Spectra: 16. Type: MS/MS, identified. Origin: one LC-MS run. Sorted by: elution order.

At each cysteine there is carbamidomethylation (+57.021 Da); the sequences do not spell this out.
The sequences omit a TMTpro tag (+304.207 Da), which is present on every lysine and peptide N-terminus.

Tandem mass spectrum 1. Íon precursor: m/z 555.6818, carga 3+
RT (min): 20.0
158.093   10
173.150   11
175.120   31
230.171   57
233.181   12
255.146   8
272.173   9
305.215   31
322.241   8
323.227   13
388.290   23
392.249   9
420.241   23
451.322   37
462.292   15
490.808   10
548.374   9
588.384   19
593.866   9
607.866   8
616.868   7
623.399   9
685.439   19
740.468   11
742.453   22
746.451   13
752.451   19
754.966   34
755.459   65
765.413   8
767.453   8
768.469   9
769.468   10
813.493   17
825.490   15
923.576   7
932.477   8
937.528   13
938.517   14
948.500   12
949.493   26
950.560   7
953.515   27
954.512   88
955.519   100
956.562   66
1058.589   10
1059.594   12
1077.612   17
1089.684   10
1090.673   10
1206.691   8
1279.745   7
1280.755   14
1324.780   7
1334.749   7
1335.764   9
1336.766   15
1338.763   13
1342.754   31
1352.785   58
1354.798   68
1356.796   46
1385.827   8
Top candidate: DKAGPHK
Estimated probability: 90%
Precursor error: +2.7 ppm; Backbone bonds with an ion: 6 of 6; Measured neutral mass: 1664.024 Da; Stretches of unproven order: none
Fragment annotation: 451.322 [y1], 588.384 [y2], 685.439 [y3], 742.453 [y4], 813.493 [y5], 623.399 [y6 2+], 420.241 [b1], 923.576 [b3], 462.292 [b3 2+], 490.808 [b4 2+], 607.866 [b6 2+], 392.249 [a1], 305.215 [intact tag]

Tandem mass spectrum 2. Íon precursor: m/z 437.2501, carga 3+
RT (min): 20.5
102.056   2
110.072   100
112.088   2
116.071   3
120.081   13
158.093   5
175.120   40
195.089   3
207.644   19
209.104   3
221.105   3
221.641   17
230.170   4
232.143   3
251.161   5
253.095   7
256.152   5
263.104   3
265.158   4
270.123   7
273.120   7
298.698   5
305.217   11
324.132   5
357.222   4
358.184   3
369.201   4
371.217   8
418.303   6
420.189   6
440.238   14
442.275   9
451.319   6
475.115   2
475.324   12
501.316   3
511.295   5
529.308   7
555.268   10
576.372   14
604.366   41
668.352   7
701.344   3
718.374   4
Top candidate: HSILDAHGR
Estimated probability: 99%
Precursor error: +4.7 ppm; Backbone bonds with an ion: 8 of 8; Measured neutral mass: 1308.728 Da; Stretches of unproven order: none
Fragment annotation: 175.120 [y1], 232.143 [y2], 369.201 [y3], 440.238 [y4], 555.268 [y5], 668.352 [y6], 442.275 [b1], 221.641 [b1 2+], 529.308 [b2], 265.158 [b2 2+], 158.093 [y1-NH3], 511.295 [b2-H2O], 256.152 [b2-H2O 2+], 501.316 [a2], 195.089 [internal HG], 209.104 [internal AH], 324.132 [internal DAH], 110.072 [immonium H], 112.088 [immonium R-NH3], 305.217 [intact tag]

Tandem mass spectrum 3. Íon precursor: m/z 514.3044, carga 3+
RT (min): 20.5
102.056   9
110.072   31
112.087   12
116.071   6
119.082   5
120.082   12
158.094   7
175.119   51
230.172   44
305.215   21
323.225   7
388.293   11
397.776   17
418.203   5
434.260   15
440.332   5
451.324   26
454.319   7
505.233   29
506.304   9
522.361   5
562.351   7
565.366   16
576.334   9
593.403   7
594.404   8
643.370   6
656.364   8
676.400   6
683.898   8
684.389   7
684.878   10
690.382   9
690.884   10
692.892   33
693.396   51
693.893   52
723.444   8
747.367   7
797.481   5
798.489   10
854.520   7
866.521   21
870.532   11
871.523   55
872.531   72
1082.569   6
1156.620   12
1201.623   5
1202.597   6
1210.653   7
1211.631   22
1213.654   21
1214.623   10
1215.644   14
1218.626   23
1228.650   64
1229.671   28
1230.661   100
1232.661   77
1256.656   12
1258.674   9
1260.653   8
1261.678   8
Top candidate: GKIESNER
Estimated probability: 90%
Precursor error: +3.1 ppm; Backbone bonds with an ion: 5 of 7; Measured neutral mass: 1539.891 Da; Stretches of unproven order: G1-K2, N6-E7
Fragment annotation: 175.119 [y1], 418.203 [y3], 505.233 [y4], 747.367 [y6], 397.776 [b2 2+], 454.319 [b3 2+], 562.351 [b5 2+], 683.898 [b7 2+], 158.094 [y1-NH3], 102.056 [immonium E], 112.087 [immonium R-NH3], 305.215 [intact tag]

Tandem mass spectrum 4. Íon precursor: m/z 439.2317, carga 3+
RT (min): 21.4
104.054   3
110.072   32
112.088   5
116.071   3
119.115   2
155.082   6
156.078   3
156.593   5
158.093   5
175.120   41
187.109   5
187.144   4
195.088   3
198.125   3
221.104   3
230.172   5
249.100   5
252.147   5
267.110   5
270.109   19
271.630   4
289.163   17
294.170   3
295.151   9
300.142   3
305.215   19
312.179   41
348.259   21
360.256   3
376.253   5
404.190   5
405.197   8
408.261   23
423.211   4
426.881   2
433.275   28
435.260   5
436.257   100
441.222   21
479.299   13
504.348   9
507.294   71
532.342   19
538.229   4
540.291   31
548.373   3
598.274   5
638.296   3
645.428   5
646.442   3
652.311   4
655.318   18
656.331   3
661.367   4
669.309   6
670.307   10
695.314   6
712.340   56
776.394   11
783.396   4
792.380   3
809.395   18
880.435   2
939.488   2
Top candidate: MAPGDVEHR
Estimated probability: 99%
Precursor error: +4.4 ppm; Backbone bonds with an ion: 8 of 8; Measured neutral mass: 1314.673 Da; Stretches of unproven order: none
Fragment annotation: 175.120 [y1], 312.179 [y2], 156.593 [y2 2+], 441.222 [y3], 540.291 [y4], 655.318 [y5], 712.340 [y6], 809.395 [y7], 405.197 [y7 2+], 880.435 [y8], 436.257 [b1], 507.294 [b2], 661.367 [b4], 776.394 [b5], 158.093 [y1-NH3], 294.170 [y2-H2O], 295.151 [y2-NH3], 423.211 [y3-H2O], 638.296 [y5-NH3], 695.314 [y6-NH3], 408.261 [a1], 479.299 [a2], 155.082 [internal PG], 249.100 [internal EH-H2O], 267.110 [internal EH], 270.109 [internal PGD], 104.054 [immonium M], 110.072 [immonium H], 112.088 [immonium R-NH3], 305.215 [intact tag]
Likely also present: AGVLAGHDNR [z=3] - 289.163 [y2], 404.190 [y3], 433.275 [b2], 532.342 [b3], 598.274 [y5], 645.428 [b4], 669.309 [y6]

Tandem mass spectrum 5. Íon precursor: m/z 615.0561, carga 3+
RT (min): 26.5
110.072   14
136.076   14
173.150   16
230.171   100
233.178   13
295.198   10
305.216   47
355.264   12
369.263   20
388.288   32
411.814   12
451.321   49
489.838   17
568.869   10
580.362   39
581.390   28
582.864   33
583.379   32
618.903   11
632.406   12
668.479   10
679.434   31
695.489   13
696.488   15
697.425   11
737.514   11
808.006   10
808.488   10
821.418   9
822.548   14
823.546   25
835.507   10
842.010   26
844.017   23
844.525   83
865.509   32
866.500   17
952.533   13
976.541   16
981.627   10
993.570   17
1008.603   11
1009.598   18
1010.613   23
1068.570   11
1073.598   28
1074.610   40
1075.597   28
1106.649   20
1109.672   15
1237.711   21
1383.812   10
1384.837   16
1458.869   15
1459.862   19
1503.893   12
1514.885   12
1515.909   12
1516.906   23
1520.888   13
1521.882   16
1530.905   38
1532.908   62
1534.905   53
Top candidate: KLQGEVEK
Estimated probability: 99%
Precursor error: +3.7 ppm; Backbone bonds with an ion: 7 of 7; Measured neutral mass: 1842.146 Da; Stretches of unproven order: none
Fragment annotation: 451.321 [y1], 580.362 [y2], 679.434 [y3], 808.488 [y4], 865.509 [y5], 993.570 [y6], 1106.649 [y7], 737.514 [b1], 369.263 [b1 2+], 489.838 [b3 2+], 582.864 [b5 2+], 632.406 [b6 2+], 976.541 [y6-NH3], 305.216 [intact tag]

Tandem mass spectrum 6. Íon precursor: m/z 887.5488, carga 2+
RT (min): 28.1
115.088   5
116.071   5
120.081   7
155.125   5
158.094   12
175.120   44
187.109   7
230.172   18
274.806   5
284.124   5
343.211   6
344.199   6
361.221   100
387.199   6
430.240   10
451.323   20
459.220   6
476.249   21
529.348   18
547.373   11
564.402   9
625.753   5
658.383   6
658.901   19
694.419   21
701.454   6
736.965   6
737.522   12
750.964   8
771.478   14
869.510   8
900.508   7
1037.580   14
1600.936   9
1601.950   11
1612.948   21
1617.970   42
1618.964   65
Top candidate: KHEIEAAIVR
Estimated probability: 99%
Precursor error: +4.1 ppm; Backbone bonds with an ion: 7 of 9; Measured neutral mass: 1773.083 Da; Stretches of unproven order: H2-E3, I4-E5
Fragment annotation: 175.120 [y1], 529.348 [y5], 771.478 [y7], 1037.580 [y9], 737.522 [b1], 658.901 [b6 2+], 694.419 [b7 2+], 750.964 [b8 2+], 158.094 [y1-NH3]

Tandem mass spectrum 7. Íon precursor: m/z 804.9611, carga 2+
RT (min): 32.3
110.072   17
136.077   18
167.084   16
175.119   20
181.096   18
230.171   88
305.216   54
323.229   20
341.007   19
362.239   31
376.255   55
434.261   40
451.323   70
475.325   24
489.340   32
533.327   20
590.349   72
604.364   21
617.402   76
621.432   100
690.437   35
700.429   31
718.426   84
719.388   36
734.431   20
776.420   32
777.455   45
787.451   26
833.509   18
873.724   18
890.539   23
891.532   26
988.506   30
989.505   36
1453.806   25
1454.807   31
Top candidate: GIDEGPDGLK
Estimated probability: 99%
Precursor error: +3.8 ppm; Backbone bonds with an ion: 7 of 9; Measured neutral mass: 1607.908 Da; Stretches of unproven order: P6-D7, G8-L9
Fragment annotation: 451.323 [y1], 621.432 [y3], 833.509 [y5], 890.539 [y6], 362.239 [b1], 475.325 [b2], 590.349 [b3], 719.388 [b4], 776.420 [b5], 988.506 [b7], 305.216 [intact tag], 989.505 [b7 iso1]

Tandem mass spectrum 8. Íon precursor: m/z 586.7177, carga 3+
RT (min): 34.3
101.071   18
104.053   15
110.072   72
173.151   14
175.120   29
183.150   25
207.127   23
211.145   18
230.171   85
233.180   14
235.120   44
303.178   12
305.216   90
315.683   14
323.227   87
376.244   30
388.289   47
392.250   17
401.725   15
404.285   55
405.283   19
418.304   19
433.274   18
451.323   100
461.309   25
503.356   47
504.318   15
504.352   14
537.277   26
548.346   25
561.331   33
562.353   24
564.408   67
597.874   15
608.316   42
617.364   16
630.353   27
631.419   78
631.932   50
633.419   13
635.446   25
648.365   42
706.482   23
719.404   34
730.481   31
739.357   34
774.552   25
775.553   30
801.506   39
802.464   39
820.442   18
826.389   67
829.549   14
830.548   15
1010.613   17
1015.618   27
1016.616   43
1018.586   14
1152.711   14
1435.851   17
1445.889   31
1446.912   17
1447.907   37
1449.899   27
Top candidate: SGLEKAIK
Estimated probability: 90%
Precursor error: +4.6 ppm; Backbone bonds with an ion: 5 of 7; Measured neutral mass: 1757.131 Da; Stretches of unproven order: G2-L3, E4-K5
Fragment annotation: 451.323 [y1], 564.408 [y2], 635.446 [y3], 392.250 [b1], 562.353 [b3], 597.874 [b6 2+], 305.216 [intact tag]
Likely also present: AGAGSATLSMAYAGAR [z=3] - 175.120 [y1], 303.178 [y3], 433.274 [b2], 608.316 [y6], 648.365 [b5], 719.404 [b6], 739.357 [y7], 826.389 [y8]

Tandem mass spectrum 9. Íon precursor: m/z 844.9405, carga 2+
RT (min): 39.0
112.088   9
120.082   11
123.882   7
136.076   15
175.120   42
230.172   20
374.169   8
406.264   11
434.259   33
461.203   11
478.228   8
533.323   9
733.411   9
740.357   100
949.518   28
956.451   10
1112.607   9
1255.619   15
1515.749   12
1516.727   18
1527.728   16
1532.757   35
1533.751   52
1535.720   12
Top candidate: EVSLTDYVSSER
Estimated probability: 99%
Precursor error: +4.4 ppm; Backbone bonds with an ion: 6 of 11; Measured neutral mass: 1687.866 Da; Stretches of unproven order: S3-L4, T5-D6, Y7-V8, S9-E11
Fragment annotation: 175.120 [y1], 478.228 [y4], 740.357 [y6], 956.451 [y8], 1255.619 [y11], 434.259 [b1], 533.323 [b2], 949.518 [b6], 374.169 [y3-NH3], 461.203 [y4-NH3], 406.264 [a1], 112.088 [immonium R-NH3], 136.076 [immonium Y]

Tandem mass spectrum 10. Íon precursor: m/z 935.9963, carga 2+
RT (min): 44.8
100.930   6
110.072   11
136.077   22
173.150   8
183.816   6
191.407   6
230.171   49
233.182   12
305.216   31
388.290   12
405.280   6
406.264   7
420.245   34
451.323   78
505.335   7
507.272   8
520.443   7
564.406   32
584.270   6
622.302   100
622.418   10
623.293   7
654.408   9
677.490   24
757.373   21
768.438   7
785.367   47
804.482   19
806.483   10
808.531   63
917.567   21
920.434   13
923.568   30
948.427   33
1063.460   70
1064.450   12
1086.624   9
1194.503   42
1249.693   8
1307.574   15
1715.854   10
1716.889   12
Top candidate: DSDYYNMLLK selected as M+1
Estimated probability: 90%
Backbone bonds with an ion: 9 of 9; Measured neutral mass: 1869.978 Da (M+1 peak); Stretches of unproven order: none
Fragment annotation: 451.323 [y1], 564.406 [y2], 677.490 [y3], 808.531 [y4], 420.245 [b1], 507.272 [b2], 622.302 [b3], 785.367 [b4], 948.427 [b5], 757.373 [a4], 920.434 [a5], 136.077 [immonium Y], 305.216 [intact tag]

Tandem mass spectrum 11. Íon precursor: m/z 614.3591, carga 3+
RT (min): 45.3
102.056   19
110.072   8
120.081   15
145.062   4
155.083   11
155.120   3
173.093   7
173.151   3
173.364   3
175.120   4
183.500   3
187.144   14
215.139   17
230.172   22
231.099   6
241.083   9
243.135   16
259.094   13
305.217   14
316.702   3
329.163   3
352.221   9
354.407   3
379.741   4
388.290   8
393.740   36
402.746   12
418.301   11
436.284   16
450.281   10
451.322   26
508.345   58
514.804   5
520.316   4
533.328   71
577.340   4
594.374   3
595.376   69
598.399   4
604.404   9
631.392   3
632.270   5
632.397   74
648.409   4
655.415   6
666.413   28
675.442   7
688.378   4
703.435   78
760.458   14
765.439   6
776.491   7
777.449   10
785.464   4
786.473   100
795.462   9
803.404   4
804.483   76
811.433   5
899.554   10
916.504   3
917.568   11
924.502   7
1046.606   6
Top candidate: LDVATLEEASGK
Estimated probability: 99%
Precursor error: +6.3 ppm; Backbone bonds with an ion: 11 of 11; Measured neutral mass: 1840.055 Da; Stretches of unproven order: none
Fragment annotation: 451.322 [y1], 508.345 [y2], 595.376 [y3], 666.413 [y4], 795.462 [y5], 924.502 [y6], 418.301 [b1], 533.328 [b2], 632.397 [b3], 703.435 [b4], 804.483 [b5], 917.568 [b6], 1046.606 [b7], 648.409 [y4-H2O], 777.449 [y5-H2O], 786.473 [b5-H2O], 899.554 [b6-H2O], 604.404 [a3], 675.442 [a4], 776.491 [a5], 145.062 [internal SG], 155.083 [internal AT-H2O], 173.093 [internal AT], 187.144 [internal TL-CO], 215.139 [internal TL], 231.099 [internal EE-CO], 241.083 [internal EE-H2O], 243.135 [internal LE], 259.094 [internal EE], 102.056 [immonium E], 305.217 [intact tag]

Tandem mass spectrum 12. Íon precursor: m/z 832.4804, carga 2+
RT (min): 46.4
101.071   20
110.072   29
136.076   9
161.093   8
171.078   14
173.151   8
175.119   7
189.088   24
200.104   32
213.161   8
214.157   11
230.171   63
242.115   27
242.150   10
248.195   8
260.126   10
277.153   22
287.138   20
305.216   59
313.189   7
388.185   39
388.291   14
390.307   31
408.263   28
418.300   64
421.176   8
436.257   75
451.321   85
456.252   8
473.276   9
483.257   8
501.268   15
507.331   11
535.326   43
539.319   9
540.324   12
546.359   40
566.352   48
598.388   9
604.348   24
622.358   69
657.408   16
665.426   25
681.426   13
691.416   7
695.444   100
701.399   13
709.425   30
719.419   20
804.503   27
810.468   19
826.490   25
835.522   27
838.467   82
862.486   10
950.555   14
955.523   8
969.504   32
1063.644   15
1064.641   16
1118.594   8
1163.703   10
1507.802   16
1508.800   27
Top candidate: LQYEMPFK
Estimated probability: 90%
Precursor error: +9.7 ppm; Backbone bonds with an ion: 7 of 7; Measured neutral mass: 1662.946 Da; Stretches of unproven order: none
Fragment annotation: 451.321 [y1], 598.388 [y2], 695.444 [y3], 826.490 [y4], 955.523 [y5], 1118.594 [y6], 418.300 [b1], 546.359 [b2], 709.425 [b3], 838.467 [b4], 969.504 [b5], 691.416 [b3-H2O], 390.307 [a1], 681.426 [a3], 810.468 [a4], 421.176 [internal QYE], 101.071 [immonium Q], 136.076 [immonium Y], 305.216 [intact tag]

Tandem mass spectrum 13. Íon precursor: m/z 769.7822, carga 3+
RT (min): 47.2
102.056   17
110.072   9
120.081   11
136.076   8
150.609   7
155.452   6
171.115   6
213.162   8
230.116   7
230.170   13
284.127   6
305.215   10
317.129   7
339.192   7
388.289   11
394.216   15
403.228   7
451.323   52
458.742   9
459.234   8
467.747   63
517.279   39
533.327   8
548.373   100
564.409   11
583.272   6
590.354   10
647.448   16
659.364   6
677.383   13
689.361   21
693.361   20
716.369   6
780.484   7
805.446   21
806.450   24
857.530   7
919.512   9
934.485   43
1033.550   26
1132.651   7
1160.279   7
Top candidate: VEGSQEVVNMAVIVPK
Estimated probability: 99%
Precursor error: +3.6 ppm; Backbone bonds with an ion: 9 of 15; Measured neutral mass: 2306.325 Da; Stretches of unproven order: V1-E2, V8-I13
Fragment annotation: 451.323 [y1], 548.373 [y2], 647.448 [y3], 533.327 [b2], 590.354 [b3], 677.383 [b4], 805.446 [b5], 934.485 [b6], 1033.550 [b7], 659.364 [b4-H2O], 171.115 [internal AV], 213.162 [internal VI], 317.129 [internal NMA], 102.056 [immonium E], 305.215 [intact tag]

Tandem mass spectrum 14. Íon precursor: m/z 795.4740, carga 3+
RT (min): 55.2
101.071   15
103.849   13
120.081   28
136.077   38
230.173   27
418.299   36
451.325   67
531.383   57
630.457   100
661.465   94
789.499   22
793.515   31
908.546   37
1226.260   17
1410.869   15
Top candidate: LLVYDTSDGTLLQPLK
Estimated probability: 90%
Precursor error: +6.0 ppm; Backbone bonds with an ion: 7 of 15; Measured neutral mass: 2383.400 Da; Stretches of unproven order: T6-Q13, P14-L15
Fragment annotation: 451.325 [y1], 661.465 [y3], 418.299 [b1], 531.383 [b2], 630.457 [b3], 793.515 [b4], 908.546 [b5], 101.071 [immonium Q], 136.077 [immonium Y]

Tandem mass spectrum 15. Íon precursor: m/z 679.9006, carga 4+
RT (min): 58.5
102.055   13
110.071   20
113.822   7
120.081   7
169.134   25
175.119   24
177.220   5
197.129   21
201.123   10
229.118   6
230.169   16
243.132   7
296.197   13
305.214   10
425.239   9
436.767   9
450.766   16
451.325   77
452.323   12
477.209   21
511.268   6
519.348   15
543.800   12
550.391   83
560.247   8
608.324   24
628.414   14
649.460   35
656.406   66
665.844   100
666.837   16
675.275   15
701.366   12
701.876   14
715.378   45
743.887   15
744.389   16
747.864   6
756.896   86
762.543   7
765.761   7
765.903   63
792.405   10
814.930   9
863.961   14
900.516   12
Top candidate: TLHPFWEDVTPVVELVVK
Estimated probability: 99%
Precursor error: +8.7 ppm; Backbone bonds with an ion: 13 of 17; Measured neutral mass: 2715.573 Da; Stretches of unproven order: T1-L2, P4-F5, P11-V12, V13-E14
Fragment annotation: 451.325 [y1], 550.391 [y2], 649.460 [y3], 762.543 [y4], 519.348 [b2], 656.406 [b3], 900.516 [b5], 450.766 [b5 2+], 543.800 [b6 2+], 608.324 [b7 2+], 665.844 [b8 2+], 715.378 [b9 2+], 765.903 [b10 2+], 863.961 [b12 2+], 756.896 [b10-H2O 2+], 628.414 [a3], 169.134 [internal PV-CO], 197.129 [internal PV], 201.123 [internal VT], 229.118 [internal VE], 243.132 [internal EL], 296.197 [internal PVV], 425.239 [internal PVVE], 675.275 [internal PFWED], 102.055 [immonium E], 110.071 [immonium H], 120.081 [immonium F], 305.214 [intact tag]

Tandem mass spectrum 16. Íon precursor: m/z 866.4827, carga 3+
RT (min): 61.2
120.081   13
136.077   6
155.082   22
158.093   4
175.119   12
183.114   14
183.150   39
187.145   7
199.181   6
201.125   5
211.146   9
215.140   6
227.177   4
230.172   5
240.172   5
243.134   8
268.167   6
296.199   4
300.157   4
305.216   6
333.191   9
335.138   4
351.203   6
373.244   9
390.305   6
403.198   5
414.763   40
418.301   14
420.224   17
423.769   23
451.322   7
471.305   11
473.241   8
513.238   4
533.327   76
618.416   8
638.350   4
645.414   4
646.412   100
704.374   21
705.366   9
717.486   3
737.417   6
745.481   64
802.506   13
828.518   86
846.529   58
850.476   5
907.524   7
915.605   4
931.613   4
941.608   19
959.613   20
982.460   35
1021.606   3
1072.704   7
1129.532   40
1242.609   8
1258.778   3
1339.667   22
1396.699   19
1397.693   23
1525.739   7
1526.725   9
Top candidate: IDIVTLLEGPIFDYGNISGTR
Estimated probability: 99%
Precursor error: +7.3 ppm; Backbone bonds with an ion: 16 of 20; Measured neutral mass: 2596.426 Da; Stretches of unproven order: D13-Y14, G15-I17, G19-T20
Fragment annotation: 175.119 [y1], 333.191 [y3], 420.224 [y4], 704.374 [y7], 982.460 [y9], 1129.532 [y10], 1242.609 [y11], 1339.667 [y12], 1396.699 [y13], 1525.739 [y14], 418.301 [b1], 533.327 [b2], 646.412 [b3], 745.481 [b4], 846.529 [b5], 959.613 [b6], 1072.704 [b7], 1258.778 [b9], 158.093 [y1-NH3], 403.198 [y4-NH3], 828.518 [b5-H2O], 941.608 [b6-H2O], 390.305 [a1], 618.416 [a3], 717.486 [a4], 931.613 [a6], 155.082 [internal GP], 183.114 [internal VT-H2O], 183.150 [internal PI-CO], 187.145 [internal TL-CO], 199.181 [internal LL-CO], 201.125 [internal VT], 211.146 [internal PI], 215.140 [internal TL], 227.177 [internal LL], 243.134 [internal LE], 268.167 [internal GPI], 300.157 [internal LEG], 335.138 [internal YGN], 473.241 [internal PIFD], 120.081 [immonium F], 136.077 [immonium Y], 305.216 [intact tag], 1397.693 [y13 iso1]

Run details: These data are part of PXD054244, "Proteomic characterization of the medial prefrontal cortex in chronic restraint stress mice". Sampled organism(s): Mus musculus. Recorded for this sample: material: medial prefrontal cortex. Proteins were subjected to digestion with trypsin. Run on Orbitrap Fusion Lumos.